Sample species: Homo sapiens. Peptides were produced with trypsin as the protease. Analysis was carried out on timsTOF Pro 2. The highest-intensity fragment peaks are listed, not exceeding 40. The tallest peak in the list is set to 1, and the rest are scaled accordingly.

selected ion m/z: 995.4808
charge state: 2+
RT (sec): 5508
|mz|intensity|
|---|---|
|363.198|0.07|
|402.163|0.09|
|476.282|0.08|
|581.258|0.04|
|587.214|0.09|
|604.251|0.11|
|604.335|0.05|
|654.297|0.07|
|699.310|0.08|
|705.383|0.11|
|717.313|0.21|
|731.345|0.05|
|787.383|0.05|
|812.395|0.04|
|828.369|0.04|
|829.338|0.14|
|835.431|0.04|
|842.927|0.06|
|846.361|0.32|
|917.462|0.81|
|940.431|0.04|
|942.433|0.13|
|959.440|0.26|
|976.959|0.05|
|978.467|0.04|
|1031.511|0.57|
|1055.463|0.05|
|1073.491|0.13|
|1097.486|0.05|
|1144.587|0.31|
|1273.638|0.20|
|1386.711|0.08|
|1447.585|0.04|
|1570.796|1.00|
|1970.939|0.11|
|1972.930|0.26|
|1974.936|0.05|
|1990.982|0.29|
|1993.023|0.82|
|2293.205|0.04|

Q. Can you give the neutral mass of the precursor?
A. Computed: 1988.947 Da. Method: (m/z − 1.00728) × 2.

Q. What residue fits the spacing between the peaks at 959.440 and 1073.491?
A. The residue matching the gap of 114.051 is asparagine (N), residue mass 114.043.

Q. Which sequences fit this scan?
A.
  DTANW(+15.99)LEINPDTGAISTR 90%

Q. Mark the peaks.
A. 363.198 -> y(3)+, 476.282 -> y(4)+, 604.335 -> y(6)+, 705.383 -> y(7)+, 917.462 -> y(9)+, 1031.511 -> y(10)+, 1144.587 -> y(11)+, 1273.638 -> y(12)+, 1386.711 -> y(13)+, 402.163 -> b(4)+, 717.313 -> b(6)+, 846.361 -> b(7)+, 959.440 -> b(8)+, 1073.491 -> b(9)+, 1570.796 -> y(14)-H2O+, 842.927 -> y(15)-H2O++, 587.214 -> b(5)-NH3+, 699.310 -> b(6)-H2O+, 829.338 -> b(7)-NH3+, 942.433 -> b(8)-NH3+, 1055.463 -> b(9)-H2O+

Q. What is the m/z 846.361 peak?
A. Peak m/z 846.361 -> b(7)+: the first 7 residues (DTANWLE), charge 1+.